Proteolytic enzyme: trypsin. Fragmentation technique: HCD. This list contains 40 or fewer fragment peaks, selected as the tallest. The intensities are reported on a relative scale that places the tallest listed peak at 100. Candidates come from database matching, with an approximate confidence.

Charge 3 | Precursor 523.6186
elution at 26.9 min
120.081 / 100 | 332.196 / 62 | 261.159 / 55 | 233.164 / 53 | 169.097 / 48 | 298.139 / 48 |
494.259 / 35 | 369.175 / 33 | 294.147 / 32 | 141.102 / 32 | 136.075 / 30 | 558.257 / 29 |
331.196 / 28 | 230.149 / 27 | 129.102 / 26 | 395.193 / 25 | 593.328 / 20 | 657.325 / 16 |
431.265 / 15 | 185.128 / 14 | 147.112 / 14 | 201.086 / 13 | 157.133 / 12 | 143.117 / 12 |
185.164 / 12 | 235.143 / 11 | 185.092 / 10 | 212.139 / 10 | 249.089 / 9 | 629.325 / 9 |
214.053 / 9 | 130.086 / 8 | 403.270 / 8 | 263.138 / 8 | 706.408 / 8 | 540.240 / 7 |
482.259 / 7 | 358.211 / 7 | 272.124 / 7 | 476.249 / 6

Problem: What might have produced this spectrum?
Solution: FLAVPAEALVYTM[+15.9949]K - 0.99

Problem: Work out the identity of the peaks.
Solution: 147.112 y1 | 294.147 y2 | 395.193 y3 | 558.257 y4 | 657.325 y5 | 261.159 b2 | 332.196 b3 | 431.265 b4 | 129.102 y1-H2O | 130.086 y1-NH3 | 230.149 y2-CH4SO | 331.196 y3-CH4SO | 494.259 y4-CH4SO | 593.328 y5-CH4SO | 706.408 y6-CH4SO | 233.164 a2 | 403.270 a4 | 141.102 int PA-CO | 157.133 int LA-CO | 169.097 int PA | 185.128 int LA | 201.086 int AE | 235.143 int VY-CO | 249.089 int TM[+15.9949] | 263.138 int VY | 272.124 int AEA | 298.139 int PAE | 369.175 int PAEA | 482.259 int PAEAL | 120.081 immonium F | 136.075 immonium Y

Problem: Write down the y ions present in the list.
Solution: y1, y2, y3, y4 and y5.

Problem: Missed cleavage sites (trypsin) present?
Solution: Count: 0.

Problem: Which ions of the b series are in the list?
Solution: b2, b3 and b4.

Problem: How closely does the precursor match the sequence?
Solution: We calculate m/z 523.6179, so the error is +1.3 ppm.